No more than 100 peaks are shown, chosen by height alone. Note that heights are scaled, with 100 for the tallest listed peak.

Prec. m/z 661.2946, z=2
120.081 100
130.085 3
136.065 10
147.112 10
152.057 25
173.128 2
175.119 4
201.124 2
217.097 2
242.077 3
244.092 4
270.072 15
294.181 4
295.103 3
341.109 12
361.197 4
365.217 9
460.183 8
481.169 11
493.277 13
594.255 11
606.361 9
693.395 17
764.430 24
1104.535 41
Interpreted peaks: 147.112: y1+ +K; 294.181: y2+ +F; 365.217: y3+ +A; 493.277: y4+ +Q; 606.361: y5+ +I; 693.395: y6+ +S; 764.430: y7+ +A; 130.085: y1-NH3+; 217.097: b2-H3PO4+; 460.183: b5-H3PO4+; 173.128: int. SI-CO; 201.124: int. SI; 244.092: int. DGA; 120.081: Imm-F
Best match: FS[Phospho]DGAASIQAFK
Probability: 0.99
Also possible: none
PTMs: phosphorylation on S2
Formula: C56H85N14O21P
Precursor mass error: -0.4 ppm
Explained intensity: 60%
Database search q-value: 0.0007
Source protein: Serine/threonine-protein kinase SIK3 (SIK3, Q9Y2K2)
Taxon: Homo sapiens
Observed mass: 1320.575 Da
Order taken from the database: F1-A5

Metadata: The origin of the sample is Homo sapiens. Proteomic and phosphoproteomic profiling of a panel of AML, esophageal and hepatocellular carcinoma cell lines, each grown in three independent cultures, to train a machine learning model that ranks anti-cancer drugs by efficacy. Runs are basal profiles without drug treatment. Sample conditions: material: cancer cell line. Proteins were subjected to digestion with trypsin. The instrument was Q Exactive Plus.